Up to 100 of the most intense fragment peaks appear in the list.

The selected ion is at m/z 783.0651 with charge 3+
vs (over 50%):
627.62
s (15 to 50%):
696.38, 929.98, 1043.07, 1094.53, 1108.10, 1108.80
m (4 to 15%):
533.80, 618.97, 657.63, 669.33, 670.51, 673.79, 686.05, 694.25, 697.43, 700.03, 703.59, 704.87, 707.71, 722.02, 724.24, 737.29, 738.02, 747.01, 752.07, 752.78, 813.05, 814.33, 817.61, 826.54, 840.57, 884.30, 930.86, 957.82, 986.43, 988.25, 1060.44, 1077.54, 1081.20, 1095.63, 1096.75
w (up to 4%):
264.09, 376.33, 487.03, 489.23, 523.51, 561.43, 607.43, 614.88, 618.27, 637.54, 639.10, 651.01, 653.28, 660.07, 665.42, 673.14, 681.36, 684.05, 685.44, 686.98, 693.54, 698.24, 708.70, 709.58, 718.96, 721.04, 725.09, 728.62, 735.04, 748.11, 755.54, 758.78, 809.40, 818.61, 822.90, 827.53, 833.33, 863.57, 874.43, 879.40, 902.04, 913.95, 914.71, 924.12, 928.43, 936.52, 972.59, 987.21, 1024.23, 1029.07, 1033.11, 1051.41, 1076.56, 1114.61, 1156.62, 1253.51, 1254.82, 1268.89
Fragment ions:
| m/z | ion |
|---|---|
| 264.09 | y2 |
| 696.38 | y5 |
| 809.40 | y6 |
| 972.59 | y7 |
| 1156.62 | y9 |
| 627.62 | y10^2 |
| 929.98 | y16^2 |
| 1060.44 | y18^2 |
| 376.33 | b3 |
| 489.23 | b4 |
| 874.43 | b8 |
| 1094.53 | b10 |
| 697.43 | y5 isotope |
| 1095.63 | b10 isotope |
Proposed peptides: {"DLFITNLGGYPPSYLYRIMN": "98%"}
PTMs: none
Molecular formula: C110H163N25O30S
Calculated mass: 2346.1718 Da
Intensity explained: 32%
Cleavages seen: 10 of 19
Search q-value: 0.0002
Protein match: Translation initiation factor eIF2B subunit beta (tif222, Q9UT76)
Residues: 364-383
Taxon: Schizosaccharomyces pombe
Measured neutral mass: 2346.173 Da

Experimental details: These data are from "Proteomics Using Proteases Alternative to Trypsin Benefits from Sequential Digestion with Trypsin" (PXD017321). The sample comes from Schizosaccharomyces pombe OY26. Fragmentation: CID; instrument: LTQ Orbitrap Elite. Low-resolution MS/MS; allow 0.5 m/z on fragment masses.